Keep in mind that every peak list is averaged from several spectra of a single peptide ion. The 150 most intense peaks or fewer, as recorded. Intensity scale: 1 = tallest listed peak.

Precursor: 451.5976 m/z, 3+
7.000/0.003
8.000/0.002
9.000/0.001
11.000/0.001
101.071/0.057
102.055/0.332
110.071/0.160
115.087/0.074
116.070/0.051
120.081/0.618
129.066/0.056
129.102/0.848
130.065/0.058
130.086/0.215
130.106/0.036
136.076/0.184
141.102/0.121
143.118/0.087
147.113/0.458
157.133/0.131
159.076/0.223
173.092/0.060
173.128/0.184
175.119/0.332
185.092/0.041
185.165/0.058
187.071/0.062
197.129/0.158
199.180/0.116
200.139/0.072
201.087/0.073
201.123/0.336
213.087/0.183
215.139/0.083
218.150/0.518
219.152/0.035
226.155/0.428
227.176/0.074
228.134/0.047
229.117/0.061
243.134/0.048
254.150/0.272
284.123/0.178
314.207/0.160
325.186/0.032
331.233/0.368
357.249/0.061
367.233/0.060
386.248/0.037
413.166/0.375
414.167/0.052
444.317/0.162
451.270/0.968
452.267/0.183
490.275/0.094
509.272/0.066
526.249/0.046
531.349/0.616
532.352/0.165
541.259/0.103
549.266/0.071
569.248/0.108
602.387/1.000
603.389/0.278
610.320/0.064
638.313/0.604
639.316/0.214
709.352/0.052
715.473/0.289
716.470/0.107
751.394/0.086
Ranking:
* PKPN[Deamidated]AEIASLLAK	75%
* PKPDAEIASLLAK	25%
Annotation under the best match:
- imm. E, 102.06
- y1-H2O, 129.10
- y1-NH3, 130.09
- y1-H2O iso1, 130.11
- y1, 147.11
- internal AS, 159.08
- internal AE-CO, 173.09
- internal PN[Deamidated]-CO, 185.09
- internal N[Deamidated]A, 187.07
- internal LL-CO, 199.18
- y2-H2O, 200.14
- internal AE, 201.09
- y2-NH3, 201.12
- internal PN[Deamidated], 213.09
- internal EI-CO, 215.14
- y2, 218.15
- y2 iso1, 219.15
- b2, 226.16
- internal LL, 227.18
- internal EI, 243.13
- internal PN[Deamidated]A, 284.12
- y3-NH3, 314.21
- y3, 331.23
- internal PN[Deamidated]AE, 413.17
- internal PN[Deamidated]AE iso1, 414.17
- y4, 444.32
- b5, 509.27
- internal PN[Deamidated]AEI, 526.25
- y5, 531.35
- y5 iso1, 532.35
- y6, 602.39
- y6 iso1, 603.39
- a6, 610.32
- b6, 638.31
- b6 iso1, 639.32
- y7, 715.47
- y7 iso1, 716.47
- b7, 751.39

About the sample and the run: This sample is of Escherichia coli origin. Fragmentation was done with HCD.